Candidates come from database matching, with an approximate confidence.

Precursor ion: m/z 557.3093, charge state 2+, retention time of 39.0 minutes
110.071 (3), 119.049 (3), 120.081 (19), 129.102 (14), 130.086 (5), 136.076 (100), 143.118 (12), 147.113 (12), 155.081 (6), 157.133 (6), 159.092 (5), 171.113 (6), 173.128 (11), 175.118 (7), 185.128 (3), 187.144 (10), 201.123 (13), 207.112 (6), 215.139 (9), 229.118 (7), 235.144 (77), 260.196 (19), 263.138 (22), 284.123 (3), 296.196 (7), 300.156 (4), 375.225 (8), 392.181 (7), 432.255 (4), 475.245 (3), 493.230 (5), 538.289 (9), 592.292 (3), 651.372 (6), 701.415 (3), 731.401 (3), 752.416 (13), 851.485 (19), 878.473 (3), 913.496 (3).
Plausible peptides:
  YVVTLYDLK (0.90)
Formula: C54H84N10O15; Monoisotopic mass: 1112.6118 Da; Error: -6.9 ppm; Matched intensity: 76%; Backbone bonds with an ion: 7 of 8; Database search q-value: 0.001; From protein: Calpain catalytic domain-containing protein (PCOR1329_LOCUS70910, A0ABN9WVD1); Position in protein: 291-299; Measured neutral mass: 1112.604 Da; Residues the ladder does not order: Y1-V2
Annotated peaks: 136.076 imm Y, 235.144 a2, 263.138 b2, 851.485 y7, 260.196 y2, 129.102 y1-18, 201.123 int. VT, 752.416 y6, 147.113 y1, 173.128 int. VT-28, 187.144 int. TL-28, 538.289 y4, 215.139 int. TL, 375.225 y3, 229.118 int. DL, 392.181 int. LYD, 651.372 y5, 130.086 y1-17, 493.230 int. TLYD

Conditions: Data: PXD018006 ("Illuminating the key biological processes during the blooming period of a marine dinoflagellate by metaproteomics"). The sample originates from Prorocentrum donghaiense. Recorded for this sample: material: cells (field phytoplankton); setting: coastal sea, dinoflagellate bloom area; extract: tryptic peptides, high-pH reversed-phase fraction. Protease: trypsin. Fragmentation was carried out by HCD, with Q Exactive HF as the instrument.